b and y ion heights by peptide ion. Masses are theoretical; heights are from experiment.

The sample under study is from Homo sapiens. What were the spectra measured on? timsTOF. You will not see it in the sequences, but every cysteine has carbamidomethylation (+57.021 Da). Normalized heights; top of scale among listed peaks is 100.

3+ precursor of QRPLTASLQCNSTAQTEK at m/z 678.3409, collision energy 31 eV
276.155 | 42 y2; 285.167 | 34 b2; 377.203 | 100 y3; 377.714 | 45 b7++;
495.304 | 85 b4; 498.285 | 73 b9++; 505.262 | 35 y4; 519.730 | 50 y9++;
576.299 | 32 y5; 583.759 | 47 y10++; 596.352 | 27 b5; 635.322 | 49 b11++;
667.389 | 42 b6; 677.346 | 32 y6; 683.817 | 41 y12++; 719.336 | 54 y13++;
754.421 | 49 b7; 764.378 | 36 y7; 828.910 | 59 b15++; 867.505 | 27 b8;
878.421 | 25 y8; 879.434 | 25 b16++; 995.563 | 28 b9; 1038.452 | 32 y9;
1166.511 | 17 y10

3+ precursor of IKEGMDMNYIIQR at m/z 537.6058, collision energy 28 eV
303.178 | 65 y2; 337.663 | 99 b6++; 416.262 | 100 y3; 460.204 | 46 b8++;
529.346 | 58 y4; 559.291 | 43 b5; 620.794 | 93 y10++; 674.318 | 32 b6;
692.409 | 47 y5; 805.358 | 68 b7; 806.452 | 32 y6; 919.401 | 46 b8;
1082.464 | 32 b9

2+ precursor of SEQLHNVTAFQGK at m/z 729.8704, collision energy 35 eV
345.140 | 75 b3; 550.298 | 100 y5; 651.346 | 81 y6; 750.414 | 66 y7;
864.457 | 61 y8; 909.442 | 46 b8; 980.480 | 36 b9; 1001.516 | 32 y9;
1114.600 | 60 y10; 1127.548 | 30 b10; 1255.607 | 56 b11

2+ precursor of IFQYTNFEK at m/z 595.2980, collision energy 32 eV
261.160 | 27 b2; 276.155 | 39 y2; 389.218 | 52 b3; 423.224 | 21 y3;
537.267 | 34 y4; 552.282 | 45 b4; 638.314 | 14 y5; 653.329 | 18 b5;
801.378 | 100 y6; 929.436 | 66 y7; 1043.483 | 33 b8; 1076.505 | 22 y8

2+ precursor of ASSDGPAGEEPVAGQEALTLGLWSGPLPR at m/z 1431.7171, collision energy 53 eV
539.330 | 100 y5; 772.311 | 72 b9; 901.353 | 95 b10; 925.525 | 68 y8;
982.547 | 48 y9; 1168.512 | 44 b13

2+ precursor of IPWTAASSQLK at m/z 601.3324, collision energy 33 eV
211.144 | 8 b2; 260.197 | 12 y2; 388.255 | 9 y3; 397.223 | 11 b3;
475.287 | 14 y4; 498.271 | 12 b4; 562.320 | 18 y5; 569.308 | 4 b5;
633.357 | 17 y6; 640.345 | 5 b6; 704.394 | 35 y7; 727.377 | 7 b7;
805.441 | 100 y8; 814.409 | 6 b8; 942.468 | 5 b9; 991.521 | 58 y9;
1088.573 | 21 y10

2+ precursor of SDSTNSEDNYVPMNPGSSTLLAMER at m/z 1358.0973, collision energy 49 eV
290.098 | 92 b3; 435.202 | 51 y3; 506.239 | 74 y4; 619.323 | 100 y5;
920.487 | 30 y8; 1113.397 | 41 b10; 1161.593 | 42 y11; 1212.465 | 57 b11;
1406.677 | 73 y13; 1503.729 | 31 y14

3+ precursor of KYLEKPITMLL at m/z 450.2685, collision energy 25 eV
245.186 | 53 y2; 292.166 | 64 b2; 405.250 | 45 b3; 487.289 | 77 b8++;
529.320 | 57 y9++; 534.292 | 44 b4; 552.810 | 83 b9++; 609.352 | 100 b10++;
662.387 | 32 b5; 687.411 | 23 y6; 872.524 | 64 b7; 1104.612 | 27 b9

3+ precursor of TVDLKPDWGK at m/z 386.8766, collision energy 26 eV
365.698 | 63 y6++; 390.214 | 70 y3; 479.753 | 40 y8++; 505.241 | 45 y4;
602.293 | 100 y5; 730.388 | 72 y6; 843.472 | 18 y7; 958.499 | 26 y8

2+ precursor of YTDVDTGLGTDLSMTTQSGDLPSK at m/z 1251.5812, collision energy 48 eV
479.214 | 71 b4; 695.288 | 93 b6; 703.362 | 31 y7; 831.421 | 29 y8;
1251.574 | 55 b12; 1251.589 | 100 y12

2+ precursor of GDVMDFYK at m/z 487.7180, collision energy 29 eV
310.176 | 43 y2; 457.245 | 46 y3; 572.271 | 22 y4; 703.312 | 100 y5;
802.380 | 41 y6; 917.407 | 56 y7